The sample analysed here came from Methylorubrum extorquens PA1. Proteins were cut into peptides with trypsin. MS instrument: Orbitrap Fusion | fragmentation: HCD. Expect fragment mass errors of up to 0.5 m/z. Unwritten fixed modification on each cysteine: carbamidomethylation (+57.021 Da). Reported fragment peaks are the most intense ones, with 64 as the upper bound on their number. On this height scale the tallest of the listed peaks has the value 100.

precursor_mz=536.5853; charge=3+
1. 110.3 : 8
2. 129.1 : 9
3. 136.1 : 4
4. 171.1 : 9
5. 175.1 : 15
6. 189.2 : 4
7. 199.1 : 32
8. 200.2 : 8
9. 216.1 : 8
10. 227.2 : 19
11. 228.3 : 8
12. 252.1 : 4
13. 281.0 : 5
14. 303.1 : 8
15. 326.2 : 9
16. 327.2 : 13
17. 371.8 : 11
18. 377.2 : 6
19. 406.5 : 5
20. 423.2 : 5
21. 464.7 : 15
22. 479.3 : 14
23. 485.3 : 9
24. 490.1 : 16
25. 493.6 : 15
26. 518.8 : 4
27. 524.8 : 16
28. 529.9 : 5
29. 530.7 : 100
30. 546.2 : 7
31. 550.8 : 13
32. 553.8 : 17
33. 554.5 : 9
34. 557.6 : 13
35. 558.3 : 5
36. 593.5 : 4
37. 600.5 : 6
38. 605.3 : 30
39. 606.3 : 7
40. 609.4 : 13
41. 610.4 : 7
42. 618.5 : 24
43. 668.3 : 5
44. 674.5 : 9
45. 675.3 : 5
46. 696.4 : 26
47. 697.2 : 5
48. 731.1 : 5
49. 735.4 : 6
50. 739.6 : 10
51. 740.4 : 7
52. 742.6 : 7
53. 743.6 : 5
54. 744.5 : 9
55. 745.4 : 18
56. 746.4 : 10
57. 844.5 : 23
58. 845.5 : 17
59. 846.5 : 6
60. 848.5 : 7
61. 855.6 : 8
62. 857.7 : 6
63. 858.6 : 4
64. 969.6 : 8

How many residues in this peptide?
Residues: 14.

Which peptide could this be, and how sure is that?
ESGVEHNLHDISDR, probability 0.99

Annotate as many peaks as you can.
y1 +R	175.1
y4 +ISD	490.1
y5 +D	605.3
y5^2+	303.1
y6^2+ +H	371.8
y7 +L	855.6
y8 +N	969.6
y8^2+	485.3
y9^2+ +H	553.8
y10^2+ +E	618.5
y12^2+ +GV	696.4
y12^3+	464.7
y10-H2O^2+	609.4
b2-H2O	199.1
b10-H2O^2+	550.8
prec-H2O^3+	530.7
y5 13C	606.3

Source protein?
DUF883 family protein (KEC54_08950, A0AAX3WJ93), residues 36 to 49; number of other genes with the same peptide: 2.

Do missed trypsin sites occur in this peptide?
None were missed.